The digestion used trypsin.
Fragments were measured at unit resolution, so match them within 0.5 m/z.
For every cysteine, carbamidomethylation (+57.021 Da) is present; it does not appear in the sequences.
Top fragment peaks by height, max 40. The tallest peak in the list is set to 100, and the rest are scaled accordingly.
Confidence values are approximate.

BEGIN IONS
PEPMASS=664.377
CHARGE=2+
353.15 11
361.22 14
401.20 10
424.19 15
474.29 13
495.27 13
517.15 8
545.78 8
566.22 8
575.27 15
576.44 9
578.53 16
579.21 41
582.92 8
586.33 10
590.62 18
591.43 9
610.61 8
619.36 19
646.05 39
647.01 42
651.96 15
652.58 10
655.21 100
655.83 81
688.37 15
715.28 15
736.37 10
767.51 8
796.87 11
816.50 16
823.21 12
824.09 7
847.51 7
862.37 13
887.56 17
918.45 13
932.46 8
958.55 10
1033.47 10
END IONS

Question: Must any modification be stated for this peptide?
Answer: No, none to report.

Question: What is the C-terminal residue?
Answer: R = arginine.

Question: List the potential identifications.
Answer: QQLAAQLTLWR
Assignment confidence: 99%

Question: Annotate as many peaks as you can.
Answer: 353.15 -> b3-17; 361.22 -> y2; 424.19 -> b4-17; 474.29 -> y3; 495.27 -> b5-17; 575.27 -> y4; 655.21 -> prec-18(2+); 688.37 -> y5; 736.37 -> b7-17; 816.50 -> y6; 887.56 -> y7; 958.55 -> y8

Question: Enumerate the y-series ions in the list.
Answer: y2, y3, y4, y5, y6, y7 and y8.

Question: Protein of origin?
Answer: Peptidase S59 domain-containing protein (CHLRE_02g086887v5, A0A2K3E0Z7), residues 1786 to 1796.

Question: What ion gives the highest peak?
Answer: The peak at m/z 655.21 belongs to prec-18(2+), i.e. the whole peptide after loss of water.

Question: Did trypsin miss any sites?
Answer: None were missed.